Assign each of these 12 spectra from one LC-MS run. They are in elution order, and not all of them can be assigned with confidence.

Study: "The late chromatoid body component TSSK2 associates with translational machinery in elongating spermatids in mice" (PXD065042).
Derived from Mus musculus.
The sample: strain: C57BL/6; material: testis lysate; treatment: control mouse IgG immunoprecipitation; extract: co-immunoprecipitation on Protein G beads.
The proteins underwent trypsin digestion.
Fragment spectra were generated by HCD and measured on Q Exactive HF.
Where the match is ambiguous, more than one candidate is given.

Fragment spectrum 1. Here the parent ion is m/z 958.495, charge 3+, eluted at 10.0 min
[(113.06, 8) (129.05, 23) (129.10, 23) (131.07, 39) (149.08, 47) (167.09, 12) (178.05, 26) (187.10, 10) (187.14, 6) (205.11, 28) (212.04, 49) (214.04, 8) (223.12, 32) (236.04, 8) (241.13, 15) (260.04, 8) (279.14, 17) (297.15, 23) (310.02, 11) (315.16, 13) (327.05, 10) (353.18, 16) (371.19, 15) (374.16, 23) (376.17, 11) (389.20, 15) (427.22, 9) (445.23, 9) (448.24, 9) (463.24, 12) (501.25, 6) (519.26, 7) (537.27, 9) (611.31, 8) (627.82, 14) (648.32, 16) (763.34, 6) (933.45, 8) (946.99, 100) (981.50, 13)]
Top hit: REQLDLGRATGPKPDSSHFISGSASEK picked at isotope +3
Match probability: 60%
Assignments: 463.24 -> y9++ | 129.10 -> y1-H2O+

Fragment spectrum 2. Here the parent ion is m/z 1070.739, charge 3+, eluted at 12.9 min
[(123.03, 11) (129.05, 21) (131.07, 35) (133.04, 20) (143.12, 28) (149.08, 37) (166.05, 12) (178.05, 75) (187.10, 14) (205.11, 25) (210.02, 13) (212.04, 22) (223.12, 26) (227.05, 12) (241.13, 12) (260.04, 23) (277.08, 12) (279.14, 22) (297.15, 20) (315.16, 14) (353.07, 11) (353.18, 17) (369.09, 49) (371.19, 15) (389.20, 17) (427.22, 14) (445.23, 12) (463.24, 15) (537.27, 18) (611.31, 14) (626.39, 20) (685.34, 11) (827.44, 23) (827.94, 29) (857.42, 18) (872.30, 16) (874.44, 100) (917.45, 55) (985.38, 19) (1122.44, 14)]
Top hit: AVC[+57.0215]C[+57.0215]EDHIHC[+57.0215]C[+57.0215]PAGFQC[+57.0215]HTEKGTC[+57.0215]EM[+15.9949]
Match probability: 60%
Assignments: 166.05 -> y1+ | 872.30 -> b7+ | 985.38 -> b8+ | 1122.44 -> b9+ | 277.08 -> y2-H2O+ | 143.12 -> a2+ | 133.04 -> C(cam) immonium

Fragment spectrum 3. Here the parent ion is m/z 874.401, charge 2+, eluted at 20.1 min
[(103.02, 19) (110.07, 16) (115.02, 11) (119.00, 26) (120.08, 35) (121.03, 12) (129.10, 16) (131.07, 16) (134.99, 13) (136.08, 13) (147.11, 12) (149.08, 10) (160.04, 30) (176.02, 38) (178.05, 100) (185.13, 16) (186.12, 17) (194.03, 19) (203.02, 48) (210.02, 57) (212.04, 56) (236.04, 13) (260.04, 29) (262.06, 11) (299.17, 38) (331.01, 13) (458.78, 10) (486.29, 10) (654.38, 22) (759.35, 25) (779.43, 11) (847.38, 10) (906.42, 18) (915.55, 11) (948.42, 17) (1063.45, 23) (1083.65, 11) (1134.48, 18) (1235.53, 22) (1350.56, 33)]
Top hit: IANVDTADTATYYCAR
Match probability: 99%
Species: Mus musculus | Order not fixed by the main ion series: I1-A2, A10-R16
Assignments: 847.38 -> y7+ | 948.42 -> y8+ | 1063.45 -> y9+ | 1134.48 -> y10+ | 1235.53 -> y11+ | 1350.56 -> y12+ | 185.13 -> b2+ | 299.17 -> b3+ | 136.08 -> Y immonium

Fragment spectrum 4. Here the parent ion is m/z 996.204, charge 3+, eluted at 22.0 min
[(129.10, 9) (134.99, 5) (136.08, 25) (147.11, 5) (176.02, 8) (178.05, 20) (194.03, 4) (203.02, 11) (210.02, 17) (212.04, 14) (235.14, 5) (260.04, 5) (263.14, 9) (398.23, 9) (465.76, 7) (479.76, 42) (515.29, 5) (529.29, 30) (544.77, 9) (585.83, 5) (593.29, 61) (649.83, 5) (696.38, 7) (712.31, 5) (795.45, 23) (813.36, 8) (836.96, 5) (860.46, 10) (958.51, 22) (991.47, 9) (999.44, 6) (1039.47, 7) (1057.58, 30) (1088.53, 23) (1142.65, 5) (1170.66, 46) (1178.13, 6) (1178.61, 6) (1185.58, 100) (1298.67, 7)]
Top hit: GKIVDFIKDLDSTHVM[+15.9949]IVVNYIFFR picked at isotope +1
Match probability: 35%
Other possibilities: YVVLYDAELTFVRQLEIYRASRPGK [5%]
Another sequence also explains some of the peaks.
Assignments under the best match: 958.51 -> y7+ | 479.76 -> y7++ | 1057.58 -> y8+ | 529.29 -> y8++ | 1170.66 -> y9+ | 585.83 -> y9++ | 136.08 -> Y immonium

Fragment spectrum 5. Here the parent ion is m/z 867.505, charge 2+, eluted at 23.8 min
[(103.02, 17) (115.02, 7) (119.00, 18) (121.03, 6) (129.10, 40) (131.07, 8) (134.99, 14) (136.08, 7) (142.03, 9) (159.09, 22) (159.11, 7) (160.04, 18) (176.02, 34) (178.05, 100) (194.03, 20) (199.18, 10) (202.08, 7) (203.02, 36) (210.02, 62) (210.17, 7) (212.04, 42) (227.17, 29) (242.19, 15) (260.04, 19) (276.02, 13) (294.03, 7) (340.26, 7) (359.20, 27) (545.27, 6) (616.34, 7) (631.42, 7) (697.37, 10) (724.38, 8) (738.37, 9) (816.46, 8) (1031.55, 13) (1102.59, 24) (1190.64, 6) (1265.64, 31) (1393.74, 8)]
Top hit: LLIKYASQSISGIPSR picked at isotope +1
Match probability: 99%
Order not fixed by the main ion series: S7-Q8, S9-I10, S11-I13, P14-R16
Assignments: 359.20 -> y3+ | 616.34 -> y6+ | 816.46 -> y8+ | 1031.55 -> y10+ | 1102.59 -> y11+ | 1265.64 -> y12+ | 1393.74 -> y13+ | 697.37 -> y13++ | 227.17 -> b2+ | 340.26 -> b3+ | 631.42 -> b5+ | 199.18 -> a2+ | 136.08 -> Y immonium

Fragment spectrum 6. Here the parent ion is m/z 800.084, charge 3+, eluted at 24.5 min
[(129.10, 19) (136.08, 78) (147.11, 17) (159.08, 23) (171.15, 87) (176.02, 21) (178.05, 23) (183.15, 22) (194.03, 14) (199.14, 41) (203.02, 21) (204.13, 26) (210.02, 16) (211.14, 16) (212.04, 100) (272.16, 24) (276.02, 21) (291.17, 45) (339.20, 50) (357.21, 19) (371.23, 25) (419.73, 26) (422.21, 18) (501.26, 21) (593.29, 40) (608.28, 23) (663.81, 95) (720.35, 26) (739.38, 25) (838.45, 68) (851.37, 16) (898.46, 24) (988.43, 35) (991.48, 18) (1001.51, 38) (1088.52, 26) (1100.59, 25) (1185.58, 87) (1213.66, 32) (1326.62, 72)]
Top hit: no reliable match

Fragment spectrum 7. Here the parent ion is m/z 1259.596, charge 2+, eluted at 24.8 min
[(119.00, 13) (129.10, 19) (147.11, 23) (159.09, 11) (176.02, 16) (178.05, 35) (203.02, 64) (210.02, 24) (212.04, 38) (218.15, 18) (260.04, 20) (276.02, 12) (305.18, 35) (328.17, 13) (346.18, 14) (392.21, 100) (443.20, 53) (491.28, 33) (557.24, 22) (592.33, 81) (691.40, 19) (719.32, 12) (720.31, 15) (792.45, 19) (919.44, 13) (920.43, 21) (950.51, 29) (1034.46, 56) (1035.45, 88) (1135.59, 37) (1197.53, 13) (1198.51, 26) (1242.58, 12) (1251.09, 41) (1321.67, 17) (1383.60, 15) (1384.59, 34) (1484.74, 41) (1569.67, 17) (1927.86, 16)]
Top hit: NYGSSYGYFDVWGAGTTVTVSSAK picked at isotope +1
Match probability: 85%
Species: Mus musculus | Order not fixed by the main ion series: N1-A14, G15-T16
Assignments: 147.11 -> y1+ | 218.15 -> y2+ | 305.18 -> y3+ | 392.21 -> y4+ | 491.28 -> y5+ | 592.33 -> y6+ | 691.40 -> y7+ | 792.45 -> y8+ | 950.51 -> y10+ | 129.10 -> y1-H2O+ | 159.09 -> W immonium

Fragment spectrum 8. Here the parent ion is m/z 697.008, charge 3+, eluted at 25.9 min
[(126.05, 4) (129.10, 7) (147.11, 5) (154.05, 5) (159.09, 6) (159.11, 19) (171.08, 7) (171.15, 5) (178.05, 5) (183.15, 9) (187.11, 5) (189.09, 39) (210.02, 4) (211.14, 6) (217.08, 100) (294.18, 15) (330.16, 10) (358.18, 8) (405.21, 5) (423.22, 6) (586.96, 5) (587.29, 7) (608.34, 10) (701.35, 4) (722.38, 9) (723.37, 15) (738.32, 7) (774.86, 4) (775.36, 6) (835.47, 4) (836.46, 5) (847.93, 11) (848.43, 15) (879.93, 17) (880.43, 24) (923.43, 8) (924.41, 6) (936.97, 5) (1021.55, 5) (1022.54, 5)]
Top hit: none found

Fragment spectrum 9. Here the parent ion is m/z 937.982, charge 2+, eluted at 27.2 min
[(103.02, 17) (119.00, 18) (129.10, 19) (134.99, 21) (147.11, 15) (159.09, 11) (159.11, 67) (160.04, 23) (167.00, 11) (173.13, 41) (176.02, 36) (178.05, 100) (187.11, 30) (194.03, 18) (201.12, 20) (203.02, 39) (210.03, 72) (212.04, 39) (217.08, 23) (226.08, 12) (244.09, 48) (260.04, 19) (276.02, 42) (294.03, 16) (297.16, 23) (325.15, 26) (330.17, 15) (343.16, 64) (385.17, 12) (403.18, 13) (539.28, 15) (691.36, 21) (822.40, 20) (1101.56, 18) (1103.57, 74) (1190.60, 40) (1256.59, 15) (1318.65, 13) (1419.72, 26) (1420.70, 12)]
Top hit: ENVLTQSPAIM[+15.9949]AASLGQ[+0.9840]K
Match probability: 85%
Order not fixed by the main ion series: E1-N2, P8-I10, M11-Q17
Assignments: 147.11 -> y1+ | 822.40 -> y8+ | 1103.57 -> y11+ | 1190.60 -> y12+ | 1318.65 -> y13+ | 1419.72 -> y14+ | 244.09 -> b2+ | 343.16 -> b3+ | 129.10 -> y1-H2O+ | 226.08 -> b2-H2O+ | 325.15 -> b3-H2O+ | 539.28 -> b5-H2O+

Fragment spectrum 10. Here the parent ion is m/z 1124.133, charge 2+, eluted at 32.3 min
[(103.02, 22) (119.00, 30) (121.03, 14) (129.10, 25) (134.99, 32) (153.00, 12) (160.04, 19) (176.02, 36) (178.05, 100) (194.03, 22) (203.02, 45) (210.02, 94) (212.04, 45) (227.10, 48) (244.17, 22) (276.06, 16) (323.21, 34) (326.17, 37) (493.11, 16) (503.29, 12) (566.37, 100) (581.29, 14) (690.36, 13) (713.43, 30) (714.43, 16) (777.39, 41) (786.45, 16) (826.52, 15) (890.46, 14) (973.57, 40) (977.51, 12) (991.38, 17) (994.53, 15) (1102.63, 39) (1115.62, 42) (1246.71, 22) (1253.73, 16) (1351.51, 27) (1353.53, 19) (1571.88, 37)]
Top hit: unknown

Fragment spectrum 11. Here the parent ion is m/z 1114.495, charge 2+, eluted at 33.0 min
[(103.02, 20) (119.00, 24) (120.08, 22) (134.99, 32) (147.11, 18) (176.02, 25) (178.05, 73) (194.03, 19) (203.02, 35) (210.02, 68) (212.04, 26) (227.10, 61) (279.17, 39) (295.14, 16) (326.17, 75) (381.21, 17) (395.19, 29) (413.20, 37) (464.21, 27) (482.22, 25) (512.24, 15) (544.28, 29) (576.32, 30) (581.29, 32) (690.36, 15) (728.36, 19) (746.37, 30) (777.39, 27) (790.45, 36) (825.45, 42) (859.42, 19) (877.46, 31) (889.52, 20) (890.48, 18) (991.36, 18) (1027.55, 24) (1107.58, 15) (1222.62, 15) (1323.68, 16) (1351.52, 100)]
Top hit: DC[+57.0215]GC[+57.0215]KPC[+57.0215]IC[+57.0215]TVPEVSSVFI
Match probability: 50%
Assignments: 279.17 -> y2+ | 877.46 -> y8+ | 1351.52 -> b11+ | 859.42 -> y15-H2O++ | 120.08 -> F immonium

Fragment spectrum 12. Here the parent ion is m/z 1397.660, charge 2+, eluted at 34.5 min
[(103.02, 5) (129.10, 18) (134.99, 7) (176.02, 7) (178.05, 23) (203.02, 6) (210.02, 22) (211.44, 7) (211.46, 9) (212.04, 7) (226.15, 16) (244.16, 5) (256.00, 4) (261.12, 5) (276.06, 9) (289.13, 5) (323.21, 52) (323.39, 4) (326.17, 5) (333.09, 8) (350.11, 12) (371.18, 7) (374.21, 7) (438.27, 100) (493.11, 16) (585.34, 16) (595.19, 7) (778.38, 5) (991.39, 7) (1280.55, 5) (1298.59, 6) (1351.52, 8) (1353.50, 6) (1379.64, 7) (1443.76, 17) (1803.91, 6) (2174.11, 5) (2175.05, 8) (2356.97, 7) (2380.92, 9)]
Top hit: DC[+57.0215]GC[+57.0215]KPC[+57.0215]IC[+57.0215]TVPEVSSVFIFPPKP
Match probability: 90%
Order not fixed by the main ion series: D1-C2, P6-I8, C9-V11, P12-I19, K23-P24
Assignments: 244.16 -> y2+ | 438.27 -> y4+ | 585.34 -> y5+ | 1803.91 -> y16+ | 2174.11 -> y19+ | 276.06 -> b2+ | 333.09 -> b3+ | 493.11 -> b4+ | 991.39 -> b8+ | 1351.52 -> b11+ | 226.15 -> y2-H2O+ | 323.21 -> y3-H2O+ | 289.13 -> internal C[+57.0215]K | 326.17 -> internal VPE | 371.18 -> internal PC[+57.0215]I